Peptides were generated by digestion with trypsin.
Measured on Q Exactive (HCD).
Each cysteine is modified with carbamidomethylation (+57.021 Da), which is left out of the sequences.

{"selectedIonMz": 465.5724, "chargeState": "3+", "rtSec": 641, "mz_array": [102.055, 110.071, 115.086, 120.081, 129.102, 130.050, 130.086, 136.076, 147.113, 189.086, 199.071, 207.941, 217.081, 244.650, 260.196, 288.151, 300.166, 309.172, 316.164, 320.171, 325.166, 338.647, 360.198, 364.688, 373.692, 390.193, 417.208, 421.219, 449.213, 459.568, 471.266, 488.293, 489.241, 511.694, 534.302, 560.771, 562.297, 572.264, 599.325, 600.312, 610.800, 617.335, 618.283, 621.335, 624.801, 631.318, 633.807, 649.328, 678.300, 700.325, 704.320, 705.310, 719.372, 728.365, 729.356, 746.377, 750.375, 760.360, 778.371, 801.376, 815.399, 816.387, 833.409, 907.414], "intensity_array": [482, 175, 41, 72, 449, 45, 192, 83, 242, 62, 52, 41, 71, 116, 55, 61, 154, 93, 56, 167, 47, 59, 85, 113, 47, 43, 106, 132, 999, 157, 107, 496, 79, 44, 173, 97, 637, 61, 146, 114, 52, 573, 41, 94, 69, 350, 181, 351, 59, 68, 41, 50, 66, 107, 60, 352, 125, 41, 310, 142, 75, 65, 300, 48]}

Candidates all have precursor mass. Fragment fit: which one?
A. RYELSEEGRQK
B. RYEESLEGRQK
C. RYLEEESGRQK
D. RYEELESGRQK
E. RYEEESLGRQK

A - RYELSEEGRQK. Tally of matched b and y ions: 18 for A, 11 for B, 10 for C, 8 for D and 8 for E.

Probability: 0.99
Fragment ions: imm E 102.06, y1-H2O 129.10, y1-NH3 130.09, imm Y 136.08, y1 147.11, int SE-CO 189.09, int SE-H2O 199.07, int SE 217.08, y4++ 244.65, y5-H2O++ 300.17, y5++ 309.17, b5-H2O++ 316.16, b2 320.17, b5++ 325.17, y6-H2O++ 364.69, y6++ 373.69, y7++ 417.21, a3 421.22, b3 449.21, prec-H2O+++ 459.57, y4-NH3 471.27, y4 488.29, a4 534.30, b9++ 560.77, b4 562.30, y5-H2O 599.33, y5-NH3 600.31, y10-H2O++ 610.80, y5 617.34, a5 621.34, b10++ 624.80, b5-H2O 631.32, b5 649.33, y6-H2O 728.37, y6-NH3 729.36, y6 746.38, a6 750.38, b6-H2O 760.36, b6 778.37, y7-H2O 815.40, y7-NH3 816.39, y7 833.41, b7 907.41